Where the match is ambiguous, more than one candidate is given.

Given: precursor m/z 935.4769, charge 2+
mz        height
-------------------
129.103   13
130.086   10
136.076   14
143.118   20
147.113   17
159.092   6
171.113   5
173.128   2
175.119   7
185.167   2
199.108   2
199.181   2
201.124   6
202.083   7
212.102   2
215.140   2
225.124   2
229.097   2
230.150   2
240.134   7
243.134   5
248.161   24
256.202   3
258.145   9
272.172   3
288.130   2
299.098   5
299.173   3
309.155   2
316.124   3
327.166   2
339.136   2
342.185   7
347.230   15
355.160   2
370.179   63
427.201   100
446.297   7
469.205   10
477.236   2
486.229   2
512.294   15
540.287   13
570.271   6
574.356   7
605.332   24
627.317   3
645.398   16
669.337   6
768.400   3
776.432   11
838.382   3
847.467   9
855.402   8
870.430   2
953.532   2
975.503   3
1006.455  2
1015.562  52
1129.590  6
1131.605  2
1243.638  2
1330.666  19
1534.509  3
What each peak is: y(1)-H2O (129.103), y(1)-NH3 (130.086), int(LG-CO) (143.118), y(1) (147.113), int(LG) (171.113), int(IS-CO) (173.128), int(IS) (201.124), int(SN) (202.083), int(NP) (212.102), a(2) (229.097), y(2)-H2O (230.150), int(PAA) (240.134), y(2) (248.161), int(GIS) (258.145), int(AQV) (299.173), int(SNN) (316.124), a(3) (342.185), y(3) (347.230), b(3) (370.179), b(4) (427.201), y(4) (446.297), a(5) (512.294), b(5) (540.287), int(PAAMAQ) (570.271), y(5) (574.356), b(6) (627.317), y(6) (645.398), y(7) (776.432), b(8)-NH3 (838.382), y(8) (847.467), b(8) (855.402), y(10) (1015.562), y(12) (1243.638)
First choice: C[Pyro-carbamidomethyl]LLGISNNPAAMAQVVTK (moderate)

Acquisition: Species sampled: Sordaria macrospora. Conditions of this sample: material: mycelium, biotin affinity-enriched proteins; medium: Biomalt maize medium. Digestion: trypsin. For these measurements the instrument was Q Exactive HF. Peaks come from MaxQuant's processed lists, in which most multiply charged fragments are given as 1+.